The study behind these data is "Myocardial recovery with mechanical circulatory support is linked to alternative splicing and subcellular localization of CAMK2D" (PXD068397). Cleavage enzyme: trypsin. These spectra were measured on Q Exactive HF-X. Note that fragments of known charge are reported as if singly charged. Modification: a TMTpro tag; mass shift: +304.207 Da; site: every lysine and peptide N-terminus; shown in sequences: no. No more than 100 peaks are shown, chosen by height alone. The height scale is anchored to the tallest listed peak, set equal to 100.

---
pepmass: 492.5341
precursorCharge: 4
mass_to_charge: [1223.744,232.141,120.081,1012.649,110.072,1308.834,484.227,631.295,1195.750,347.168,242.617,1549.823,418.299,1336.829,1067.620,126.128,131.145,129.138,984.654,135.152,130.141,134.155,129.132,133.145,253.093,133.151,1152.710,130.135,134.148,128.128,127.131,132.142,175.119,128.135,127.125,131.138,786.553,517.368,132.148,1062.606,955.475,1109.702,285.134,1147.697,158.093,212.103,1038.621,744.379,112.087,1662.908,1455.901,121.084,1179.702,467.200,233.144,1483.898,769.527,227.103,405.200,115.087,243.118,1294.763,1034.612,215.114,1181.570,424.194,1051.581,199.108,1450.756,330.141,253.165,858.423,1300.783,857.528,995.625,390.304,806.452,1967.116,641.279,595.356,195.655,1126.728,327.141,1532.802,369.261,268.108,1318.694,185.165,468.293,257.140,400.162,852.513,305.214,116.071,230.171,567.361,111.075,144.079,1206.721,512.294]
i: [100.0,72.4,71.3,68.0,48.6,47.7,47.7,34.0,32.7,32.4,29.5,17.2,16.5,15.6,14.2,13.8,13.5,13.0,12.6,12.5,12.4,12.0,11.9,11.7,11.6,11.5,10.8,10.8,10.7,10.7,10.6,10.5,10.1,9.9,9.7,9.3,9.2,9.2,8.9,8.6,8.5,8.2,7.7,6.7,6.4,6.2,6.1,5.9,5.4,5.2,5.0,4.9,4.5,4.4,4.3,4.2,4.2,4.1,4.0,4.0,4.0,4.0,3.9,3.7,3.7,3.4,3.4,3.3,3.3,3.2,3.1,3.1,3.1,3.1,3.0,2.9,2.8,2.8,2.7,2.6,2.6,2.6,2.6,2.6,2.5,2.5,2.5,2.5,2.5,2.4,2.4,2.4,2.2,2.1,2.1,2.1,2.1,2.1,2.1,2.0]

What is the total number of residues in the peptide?
Length: 14 residues.

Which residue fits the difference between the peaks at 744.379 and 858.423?
The spacing comes out at 114.044. That corresponds to asparagine (N), residue mass 114.043.

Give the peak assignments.
y1+ +R	175.119
y2+ +G	232.141
y3+ +D	347.168
y4+ +H	484.227
y4++	242.617
y5+ +F	631.295
y6+ +L	744.379
y7+ +N	858.423
y8+ +P	955.475
y10+ +PE	1181.570
y12+ +IR	1450.756
y13+ +V	1549.823
b1+ +I	418.299
b2+ +V	517.368
b4+ +IR	786.553
b6+ +PE	1012.649
b7+ +P	1109.702
b8+ +N	1223.744
b9+ +L	1336.829
b10+ +F	1483.898
y1-NH3+	158.093
y2-NH3+	215.114
y3-NH3+	330.141
y4-NH3+	467.200
y13-NH3+	1532.802
b4-NH3+	769.527
b6-NH3+	995.625
b8-NH3+	1206.721
a1+	390.304
a6+	984.654
a8+	1195.750
a9+	1308.834
a10+	1455.901
p+	1967.116
internal PE-CO	199.108
internal PN	212.103
internal PE	227.103
internal HD	253.093
internal FH-CO	257.140
internal FH	285.134
internal VIR	369.261
internal FHD	400.162
imm. H	110.072
imm. R-NH3	112.087
imm. F	120.081
tag ion	305.214
reporter	126.128
reporter	127.125
reporter	127.131
reporter	128.128
reporter	128.135
reporter	129.132
reporter	129.138
reporter	130.135
reporter	130.141
reporter	131.138
reporter	131.145
reporter	132.142
reporter	132.148
reporter	133.145
reporter	133.151
reporter	134.148
reporter	134.155
reporter	135.152
imm. H iso1	111.075
imm. F iso1	121.084
y2+ iso1	233.144
y4++ iso1	243.118

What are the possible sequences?
IVIRPEPNLFHDGR 99%

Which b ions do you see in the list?
b1, b2, b4, b6, b7, b8, b9 and b10.